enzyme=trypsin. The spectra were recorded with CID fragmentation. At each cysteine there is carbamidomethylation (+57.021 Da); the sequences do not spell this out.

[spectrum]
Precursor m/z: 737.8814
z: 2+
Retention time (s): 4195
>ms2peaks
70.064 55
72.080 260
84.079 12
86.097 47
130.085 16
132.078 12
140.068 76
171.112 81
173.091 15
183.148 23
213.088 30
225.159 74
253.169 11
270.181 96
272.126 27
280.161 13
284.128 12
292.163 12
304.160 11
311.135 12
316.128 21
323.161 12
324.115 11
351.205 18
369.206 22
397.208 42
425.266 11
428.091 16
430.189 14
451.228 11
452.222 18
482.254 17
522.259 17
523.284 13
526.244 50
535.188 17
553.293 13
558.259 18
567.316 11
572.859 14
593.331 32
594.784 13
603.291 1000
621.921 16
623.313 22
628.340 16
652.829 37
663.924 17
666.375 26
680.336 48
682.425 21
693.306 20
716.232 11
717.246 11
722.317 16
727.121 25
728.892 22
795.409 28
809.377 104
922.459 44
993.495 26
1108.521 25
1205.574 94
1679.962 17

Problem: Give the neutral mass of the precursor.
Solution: Multiplying (m/z − 1.00728) by 2 gives a neutral mass of 1473.748 Da.

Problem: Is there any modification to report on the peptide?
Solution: No, none.

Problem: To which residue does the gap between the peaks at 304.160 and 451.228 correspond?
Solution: Gap: 147.068 | Match: phenylalanine (F) | Residue mass: 147.068

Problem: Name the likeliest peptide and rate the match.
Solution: IGVPDAIEGTAFER
Confidence: 99%

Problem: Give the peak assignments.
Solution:
y(2) 304.160
y(3) 451.228
y(5) 623.313
y(6) 680.336
y(7) 809.377
y(8) 922.459
y(9) 993.495
y(10) 1108.521
y(11) 1205.574
y(11)++ 603.291
y(12)++ 652.829
b(2) 171.112
b(3) 270.181
b(5) 482.254
b(6) 553.293
b(7) 666.375
y(11)-NH3++ 594.784
internal-TA 173.091
internal-PD 213.088
internal-PDAI 397.208
imm P 70.064
imm V 72.080
imm L/I 86.097